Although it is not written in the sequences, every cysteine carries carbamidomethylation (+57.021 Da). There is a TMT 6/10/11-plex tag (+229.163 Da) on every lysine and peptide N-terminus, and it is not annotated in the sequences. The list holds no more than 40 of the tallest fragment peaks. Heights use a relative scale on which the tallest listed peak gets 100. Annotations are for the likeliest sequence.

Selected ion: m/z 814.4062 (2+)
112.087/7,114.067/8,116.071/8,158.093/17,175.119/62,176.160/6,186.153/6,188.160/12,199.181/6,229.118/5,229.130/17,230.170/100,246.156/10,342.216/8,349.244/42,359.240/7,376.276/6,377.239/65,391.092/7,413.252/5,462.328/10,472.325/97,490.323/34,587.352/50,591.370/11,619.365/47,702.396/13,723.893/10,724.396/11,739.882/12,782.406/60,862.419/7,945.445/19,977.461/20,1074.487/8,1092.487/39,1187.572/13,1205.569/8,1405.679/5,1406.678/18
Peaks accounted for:
230.170  whole tag
472.325  y4
377.239  b1
175.119  y1
782.406  p-CH4SO²⁺
587.352  y5
619.365  b3
349.244  a1
1092.487  b7-CH4SO
490.323  b2
977.461  b6-CH4SO
945.445  y8-CH4SO
158.093  y1-NH3
229.130  y2-NH3
1187.572  y10-CH4SO
591.370  a3
462.328  a2
246.156  y2
342.216  y3-NH3
1074.487  y9-CH4SO
1205.569  b8-CH4SO
391.092  internal-CDD
112.087  imm R-NH3
359.240  y3
229.118  internal-DL
Peptide: FLEM[Oxidation]CDDLLAR [very high, 99%]
PTMs: oxidation on M4; Molecular formula: C67[13C]4H115N16[15N]O22S2; Calculated mass: 1626.7949 Da; Mass error: +1.8 ppm; Intensity explained: 85%; Bond coverage: 8 of 10; Protein match: Heat shock 70 kDa protein 4 (Hspa4, Q61316); Residues the ladder does not order: M4-D6

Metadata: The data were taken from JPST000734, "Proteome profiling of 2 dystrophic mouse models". The sample was prepared from Mus musculus. The sample: strain: C57BL/6 background; material: tibialis anterior muscle; health: mixed: healthy and Duchenne muscular dystrophy models; multiplexed genotypes: wild type, mdx, mdx52 (3 mice each); fraction: IEF fraction 17. Protein cleavage by trypsin. Acquisition: HCD on Q Exactive.